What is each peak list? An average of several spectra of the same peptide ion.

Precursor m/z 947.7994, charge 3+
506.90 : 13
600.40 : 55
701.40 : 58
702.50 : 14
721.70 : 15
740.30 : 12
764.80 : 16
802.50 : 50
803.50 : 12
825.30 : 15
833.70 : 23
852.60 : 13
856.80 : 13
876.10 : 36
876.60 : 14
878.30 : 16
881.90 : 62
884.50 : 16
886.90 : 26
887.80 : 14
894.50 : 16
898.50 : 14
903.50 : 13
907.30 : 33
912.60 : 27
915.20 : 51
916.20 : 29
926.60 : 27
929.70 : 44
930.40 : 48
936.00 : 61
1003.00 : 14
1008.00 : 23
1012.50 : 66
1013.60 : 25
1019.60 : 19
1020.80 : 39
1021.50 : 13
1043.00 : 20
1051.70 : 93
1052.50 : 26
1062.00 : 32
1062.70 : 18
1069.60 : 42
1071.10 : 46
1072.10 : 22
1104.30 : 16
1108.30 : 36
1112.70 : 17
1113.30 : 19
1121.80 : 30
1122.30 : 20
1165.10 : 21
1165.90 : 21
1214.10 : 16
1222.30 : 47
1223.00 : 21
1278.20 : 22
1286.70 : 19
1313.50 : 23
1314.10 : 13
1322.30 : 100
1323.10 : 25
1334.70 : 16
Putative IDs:
1. VVAENNLSDSFHSPM[Oxidation]QGPLTTPSQLR: 0.99
Elemental formula: C121H193N35O42S; Bonds covered: 16 of 25
Interpreted peaks:
506.90  y9^2
600.40  y5
701.40  y6
702.50  y6 iso1
721.70  y13^2
740.30  b7
764.80  y14^2
802.50  y7
803.50  y7 iso1
833.70  y15^2
881.90  y24^3
886.90  b16^2
907.30  y16^2
1008.00  y18^2
1012.50  y9
1013.60  y9 iso1
1020.80  b19^2
1051.70  y19^2
1069.60  y10
1071.10  b20^2
1108.30  y20^2
1112.70  b21-H2O^2
1121.80  b21^2
1165.10  y21^2
1222.30  y22^2
1286.70  y23^2
1322.30  y24^2

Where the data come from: Origin (species): Schizosaccharomyces pombe. The peptide ions were fragmented by CID. Fragment m/z values are accurate only to about 0.5.